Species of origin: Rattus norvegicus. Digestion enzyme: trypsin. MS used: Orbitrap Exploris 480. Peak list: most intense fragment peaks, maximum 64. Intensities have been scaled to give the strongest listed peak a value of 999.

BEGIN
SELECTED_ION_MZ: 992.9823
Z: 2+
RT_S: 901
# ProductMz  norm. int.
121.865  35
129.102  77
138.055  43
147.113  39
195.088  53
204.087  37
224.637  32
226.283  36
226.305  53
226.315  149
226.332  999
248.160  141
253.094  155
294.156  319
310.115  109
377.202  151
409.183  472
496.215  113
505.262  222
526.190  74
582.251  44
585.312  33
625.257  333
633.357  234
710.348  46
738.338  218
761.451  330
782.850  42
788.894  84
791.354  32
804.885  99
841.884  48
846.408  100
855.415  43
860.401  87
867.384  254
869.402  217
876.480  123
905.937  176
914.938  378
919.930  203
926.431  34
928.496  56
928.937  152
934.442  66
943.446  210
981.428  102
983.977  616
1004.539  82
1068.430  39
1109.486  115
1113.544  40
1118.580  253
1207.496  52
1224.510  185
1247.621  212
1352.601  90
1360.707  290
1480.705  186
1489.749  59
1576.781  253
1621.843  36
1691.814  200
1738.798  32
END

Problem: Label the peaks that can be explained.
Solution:
| m/z | ion |
|---|---|
| 147.11 | y1 +K |
| 248.16 | y2 +T |
| 377.20 | y3 +E |
| 505.26 | y4 +Q |
| 633.36 | y5 +K |
| 761.45 | y6 +K |
| 876.48 | y7 +D |
| 1004.54 | y8 +Q |
| 1118.58 | y9 +N |
| 1247.62 | y10 +E |
| 1360.71 | y11 +L |
| 1489.75 | y12 +E |
| 1576.78 | y13 +S |
| 788.89 | y13++ |
| 1691.81 | y14 +D |
| 846.41 | y14++ |
| 914.94 | y15++ +H |
| 943.45 | y16++ +G |
| 294.16 | b3 +VGH |
| 409.18 | b4 +D |
| 496.22 | b5 +S |
| 625.26 | b6 +E |
| 738.34 | b7 +L |
| 867.38 | b8 +E |
| 981.43 | b9 +N |
| 1109.49 | b10 +Q |
| 1224.51 | b11 +D |
| 1352.60 | b12 +K |
| 1480.71 | b13 +K |
| 804.89 | b14++ +Q |
| 869.40 | b15++ +E |
| 919.93 | b16++ +T |
| 905.94 | y15-H2O++ |
| 934.44 | y16-H2O++ |
| 1207.50 | b11-NH3 |
| 860.40 | b15-H2O++ |
| 129.10 | a2 |
| 710.35 | a7 |
| 983.98 | precursor-H2O++ |
| 195.09 | int. GH |
| 253.09 | int. HD |
| 310.12 | int. GHD |

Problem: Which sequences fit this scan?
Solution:
1. VGHDSELENQDKKQETK, 0.99

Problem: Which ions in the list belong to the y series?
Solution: y1, y2, y3, y4, y5, y6, y7, y8, y9, y10, y11, y12, y13, y14, y15 and y16.